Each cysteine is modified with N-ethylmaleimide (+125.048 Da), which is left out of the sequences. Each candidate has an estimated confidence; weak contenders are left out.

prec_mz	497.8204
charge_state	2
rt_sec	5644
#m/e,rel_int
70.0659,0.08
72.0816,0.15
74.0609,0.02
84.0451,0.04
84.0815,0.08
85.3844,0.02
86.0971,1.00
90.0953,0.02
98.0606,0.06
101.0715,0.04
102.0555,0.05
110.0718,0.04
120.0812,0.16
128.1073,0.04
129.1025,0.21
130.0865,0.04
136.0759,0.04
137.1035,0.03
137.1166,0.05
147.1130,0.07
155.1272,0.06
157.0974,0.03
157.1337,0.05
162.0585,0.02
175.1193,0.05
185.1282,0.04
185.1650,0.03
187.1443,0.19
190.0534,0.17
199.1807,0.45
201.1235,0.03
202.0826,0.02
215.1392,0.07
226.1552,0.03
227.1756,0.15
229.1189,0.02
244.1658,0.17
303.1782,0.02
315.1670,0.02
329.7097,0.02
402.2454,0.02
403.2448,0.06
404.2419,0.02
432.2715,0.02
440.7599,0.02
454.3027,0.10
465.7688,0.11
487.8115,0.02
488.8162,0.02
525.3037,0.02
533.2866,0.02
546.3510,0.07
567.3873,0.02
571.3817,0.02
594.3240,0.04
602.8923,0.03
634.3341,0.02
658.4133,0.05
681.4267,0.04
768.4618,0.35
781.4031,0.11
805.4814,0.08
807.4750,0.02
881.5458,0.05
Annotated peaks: 70.0659 Imm-P; 84.0815 Imm-K-NH3; 86.0971 Imm-L/I; 129.1025 y1-H2O; 130.0865 y1-NH3; 147.1130 y1; 199.1807 a2; 201.1235 internal LS; 202.0826 internal SN; 226.1552 y2-H2O; 227.1756 b2; 244.1658 y2; 315.1670 internal LSN; 432.2715 y8-H2O++; 454.3027 y4; 488.8162 prec-H2O++; 567.3873 y5; 681.4267 y6; 768.4618 y7; 881.5458 y8
First choice: LLSNLPLPK (firm, 99%)
Elemental formula: C47H83N11O12
Theoretical neutral mass: 993.6223 Da
Precursor mass error: +4.0 ppm
Matched intensity: 57%
Measured neutral mass: 993.626 Da
Order not fixed by the main ion series: P6-L7

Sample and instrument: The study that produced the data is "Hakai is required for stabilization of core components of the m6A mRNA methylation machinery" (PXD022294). Organism: Drosophila melanogaster. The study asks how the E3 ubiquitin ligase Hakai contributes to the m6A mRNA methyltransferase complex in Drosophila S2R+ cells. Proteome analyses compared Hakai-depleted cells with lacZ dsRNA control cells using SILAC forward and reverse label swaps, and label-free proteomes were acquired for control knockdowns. The sample: strain: S2R+; material: cells; silac mix: Hakai knockdown (heavy) vs lacZ control knockdown (light), forward. Proteolytic enzyme: trypsin. Spectra were acquired by HCD fragmentation; the instrument was Q Exactive Plus.